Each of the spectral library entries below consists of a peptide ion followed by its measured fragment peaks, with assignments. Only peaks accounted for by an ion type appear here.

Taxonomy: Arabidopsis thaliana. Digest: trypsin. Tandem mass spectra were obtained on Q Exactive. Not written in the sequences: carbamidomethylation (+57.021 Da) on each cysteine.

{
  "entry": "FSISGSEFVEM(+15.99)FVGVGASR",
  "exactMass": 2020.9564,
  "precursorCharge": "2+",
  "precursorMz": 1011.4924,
  "x": [390.213, 435.231, 546.299, 792.442, 1004.524, 1068.517, 1167.584, 1314.648, 1530.741, 1674.801],
  "int": [317, 107, 534, 268, 301, 538, 312, 619, 409, 999],
  "assignment": ["y4", "b4", "y6", "y8", "y10-CH4SO", "y10", "y11", "y12", "y14", "y16"]
}
Estimated probability: 0.99

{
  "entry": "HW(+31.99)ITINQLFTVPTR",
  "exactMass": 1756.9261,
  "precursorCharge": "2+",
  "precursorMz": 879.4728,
  "x": [356.135, 451.203, 472.287, 552.259, 570.269, 573.344, 665.342, 683.358, 720.410, 797.404, 833.494, 870.470, 908.440, 925.454, 944.527, 961.547, 1021.516, 1038.542, 1058.573, 1075.596, 1188.678, 1289.728, 1367.710, 1385.759, 1402.814, 1603.849, 1620.880],
  "int": [259, 118, 51, 77, 59, 64, 45, 54, 123, 45, 100, 125, 24, 28, 16, 104, 20, 65, 16, 476, 335, 884, 65, 94, 999, 317, 626],
  "assignment": ["b2", "b3-H2O", "y4", "b4-H2O", "b4", "y5", "b5-H2O", "b5", "y6", "b6", "y7", "prec-H2O++", "b7-NH3", "b7", "y8-NH3", "y8", "b8-NH3", "b8", "y9-NH3", "y9", "y10", "y11", "b11-H2O", "y12-NH3", "y12", "y13-NH3", "y13"]
}
Estimated probability: 0.90